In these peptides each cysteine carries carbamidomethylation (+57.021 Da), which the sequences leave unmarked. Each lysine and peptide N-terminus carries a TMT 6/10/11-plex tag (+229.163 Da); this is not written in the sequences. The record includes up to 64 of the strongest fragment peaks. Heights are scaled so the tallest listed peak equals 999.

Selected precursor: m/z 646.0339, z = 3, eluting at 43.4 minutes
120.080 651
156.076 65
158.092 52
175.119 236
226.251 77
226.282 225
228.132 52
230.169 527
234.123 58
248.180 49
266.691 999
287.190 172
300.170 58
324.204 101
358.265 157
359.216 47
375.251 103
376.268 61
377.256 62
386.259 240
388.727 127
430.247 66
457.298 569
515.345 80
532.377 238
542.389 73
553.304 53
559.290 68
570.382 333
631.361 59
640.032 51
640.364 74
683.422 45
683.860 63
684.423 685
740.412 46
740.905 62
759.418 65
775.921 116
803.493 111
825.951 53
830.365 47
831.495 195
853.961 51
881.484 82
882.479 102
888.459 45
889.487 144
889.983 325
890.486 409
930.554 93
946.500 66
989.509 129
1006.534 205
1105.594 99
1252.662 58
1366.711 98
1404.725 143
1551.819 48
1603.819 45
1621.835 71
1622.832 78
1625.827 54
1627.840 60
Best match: GVAINFVTEEDKR (prob. 99%)
Chemical formula: C80[13C]8H144N20[15N]2O26
Theoretical neutral mass: 1935.0831 Da
Explained intensity: 73%
Bond coverage: 11 of 12
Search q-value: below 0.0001
Precursor neutral mass: 1935.080 Da
Assigned peaks:
266.69  y2²⁺
684.42  b5
120.08  imm. F
457.30  b3
230.17  intact tag
570.38  b4
386.26  b2
532.38  y2
175.12  y1
1006.53  y6
831.50  b6
287.19  b1
358.27  a2
1404.73  b11
989.51  y6-NH3
388.73  y4²⁺
775.92  y11²⁺
803.49  a6
324.20  y3²⁺
1105.59  y7
1366.71  y9
930.55  b7
881.48  b12²⁺
515.35  y2-NH3
640.36  p-NH3³⁺
542.39  a4
759.42  y4-NH3
683.86  y9²⁺
1252.66  y8
553.30  y7²⁺
158.09  y1-NH3
228.13  internal IN
640.03  p-H2O³⁺
740.41  y10²⁺
888.46  y5-NH3

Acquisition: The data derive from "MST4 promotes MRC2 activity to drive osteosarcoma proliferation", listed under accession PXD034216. Sampled organism(s): Homo sapiens. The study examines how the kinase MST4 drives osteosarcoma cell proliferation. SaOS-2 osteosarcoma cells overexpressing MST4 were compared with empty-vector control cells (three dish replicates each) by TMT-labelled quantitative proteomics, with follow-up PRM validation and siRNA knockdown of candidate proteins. Experimental condition: strain: SaOS-2; material: osteosarcoma cells; tmt mix: MST4 overexpression and empty vector control, three replicates each. Proteolysis: trypsin. Which instrument and fragmentation? Orbitrap Fusion and HCD.